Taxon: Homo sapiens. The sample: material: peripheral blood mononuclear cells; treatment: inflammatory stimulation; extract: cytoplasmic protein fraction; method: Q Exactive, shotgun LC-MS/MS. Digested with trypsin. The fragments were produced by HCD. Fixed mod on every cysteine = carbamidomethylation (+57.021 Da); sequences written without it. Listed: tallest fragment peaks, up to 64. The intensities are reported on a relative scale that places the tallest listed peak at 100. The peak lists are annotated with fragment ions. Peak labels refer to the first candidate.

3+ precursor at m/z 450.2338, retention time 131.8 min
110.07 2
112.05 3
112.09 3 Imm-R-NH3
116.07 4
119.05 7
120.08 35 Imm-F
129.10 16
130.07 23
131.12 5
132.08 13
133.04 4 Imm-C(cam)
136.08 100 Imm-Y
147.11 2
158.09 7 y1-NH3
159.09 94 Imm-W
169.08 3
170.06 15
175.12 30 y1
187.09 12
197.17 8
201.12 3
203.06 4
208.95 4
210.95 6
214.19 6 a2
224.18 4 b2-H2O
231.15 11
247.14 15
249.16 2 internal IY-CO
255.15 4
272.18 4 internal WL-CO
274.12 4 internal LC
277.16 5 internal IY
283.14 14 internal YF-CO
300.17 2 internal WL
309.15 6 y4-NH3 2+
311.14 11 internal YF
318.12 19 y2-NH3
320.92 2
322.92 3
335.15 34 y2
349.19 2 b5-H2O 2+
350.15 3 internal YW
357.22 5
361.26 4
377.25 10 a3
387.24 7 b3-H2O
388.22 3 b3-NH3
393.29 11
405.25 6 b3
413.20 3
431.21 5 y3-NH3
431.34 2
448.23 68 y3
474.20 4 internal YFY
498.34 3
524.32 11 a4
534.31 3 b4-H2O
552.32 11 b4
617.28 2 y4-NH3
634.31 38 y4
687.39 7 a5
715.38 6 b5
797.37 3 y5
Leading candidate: KIYFYWLCR
Certainty: strong
Not ruled out: KIYFYWICR - very weak
These differ only by I and L, which have the same mass.
Modified residues: only the fixed ones; Molecular formula: C67H93N15O13S; Share of listed intensity explained: 75%; Bond coverage: 6 of 8; Measured neutral mass: 1347.680 Da